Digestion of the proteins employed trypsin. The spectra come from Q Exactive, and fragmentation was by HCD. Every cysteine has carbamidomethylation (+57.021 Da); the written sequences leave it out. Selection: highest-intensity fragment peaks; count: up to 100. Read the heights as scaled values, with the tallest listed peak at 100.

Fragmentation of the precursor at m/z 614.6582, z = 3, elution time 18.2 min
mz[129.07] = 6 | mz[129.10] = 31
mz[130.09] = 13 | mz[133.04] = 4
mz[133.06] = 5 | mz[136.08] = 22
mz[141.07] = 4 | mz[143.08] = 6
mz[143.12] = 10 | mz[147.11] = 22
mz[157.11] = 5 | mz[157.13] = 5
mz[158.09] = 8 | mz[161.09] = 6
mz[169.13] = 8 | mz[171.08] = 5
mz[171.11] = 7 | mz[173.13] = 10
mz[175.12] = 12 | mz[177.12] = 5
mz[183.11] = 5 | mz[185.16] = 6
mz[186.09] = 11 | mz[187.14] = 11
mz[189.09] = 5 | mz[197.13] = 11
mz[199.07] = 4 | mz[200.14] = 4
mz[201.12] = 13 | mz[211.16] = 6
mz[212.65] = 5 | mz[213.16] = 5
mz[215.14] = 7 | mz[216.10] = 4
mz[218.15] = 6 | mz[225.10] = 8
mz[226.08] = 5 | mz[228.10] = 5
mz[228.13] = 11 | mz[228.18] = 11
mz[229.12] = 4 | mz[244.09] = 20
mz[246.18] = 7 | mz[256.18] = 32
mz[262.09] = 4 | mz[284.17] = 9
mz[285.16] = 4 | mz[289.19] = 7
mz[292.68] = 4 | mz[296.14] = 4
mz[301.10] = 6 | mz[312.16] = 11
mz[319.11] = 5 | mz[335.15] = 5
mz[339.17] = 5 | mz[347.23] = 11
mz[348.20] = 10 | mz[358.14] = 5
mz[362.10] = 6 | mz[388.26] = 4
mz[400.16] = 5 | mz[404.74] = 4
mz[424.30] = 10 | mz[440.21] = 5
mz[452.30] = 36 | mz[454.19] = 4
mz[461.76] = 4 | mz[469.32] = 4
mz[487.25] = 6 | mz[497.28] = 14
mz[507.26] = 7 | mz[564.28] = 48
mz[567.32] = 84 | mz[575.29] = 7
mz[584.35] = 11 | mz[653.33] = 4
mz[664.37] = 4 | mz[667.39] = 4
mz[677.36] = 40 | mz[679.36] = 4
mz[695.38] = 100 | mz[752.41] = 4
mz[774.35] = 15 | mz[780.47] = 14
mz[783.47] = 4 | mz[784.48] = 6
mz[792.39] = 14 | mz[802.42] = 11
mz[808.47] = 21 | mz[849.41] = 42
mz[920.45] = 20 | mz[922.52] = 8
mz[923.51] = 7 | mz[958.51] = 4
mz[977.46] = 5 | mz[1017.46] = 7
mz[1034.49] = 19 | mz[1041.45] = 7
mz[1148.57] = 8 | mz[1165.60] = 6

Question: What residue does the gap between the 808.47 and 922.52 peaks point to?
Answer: A residue mass of 114.04, that of asparagine (N), matches the observed gap of 114.05.

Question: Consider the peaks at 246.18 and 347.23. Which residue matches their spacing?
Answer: Here the gap is 101.05, a match for threonine (T) with its residue mass of 101.05.

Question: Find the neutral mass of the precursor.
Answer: (m/z − 1.00728) × 3 = 1840.953 Da.

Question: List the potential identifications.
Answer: RVPVDQLNAGDIGCTVK
Match confidence: 0.99

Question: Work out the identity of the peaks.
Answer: 129.07: int(AG), 129.10: y1-18, 130.09: y1-17, 133.04: imm C(cam), 143.12: int(IG-28), 147.11: y1, 158.09: int(NA-28), 169.13: int(VP-28), 171.11: int(IG), 173.13: int(TV-28), 177.12: b3^2, 183.11: int(TV-18), 186.09: int(NA), 197.13: int(VP), 200.14: int(LN-28), 201.12: int(TV), 216.10: int(DQ-28), 228.13: int(LN), 228.18: a2, 229.12: int(DI), 244.09: int(DQ), 246.18: y2, 256.18: b2, 262.09: int(CT), 284.17: b5^2, 301.10: int(GCT-18), 312.16: int(PVD), 319.11: int(GCT), 347.23: y3, 348.20: b6^2, 358.14: int(NAGD), 404.74: b7^2, 424.30: a4, 440.21: int(PVDQ), 452.30: b4, 461.76: b8^2, 497.28: b9^2, 507.26: y4, 564.28: y5, 567.32: b5, 667.39: a6, 677.36: y6, 695.38: b6, 780.47: a7, 792.39: y7, 808.47: b7, 849.41: y8, 920.45: y9, 922.52: b8, 1017.46: y10-17, 1034.49: y10, 1148.57: b11-17, 1165.60: b11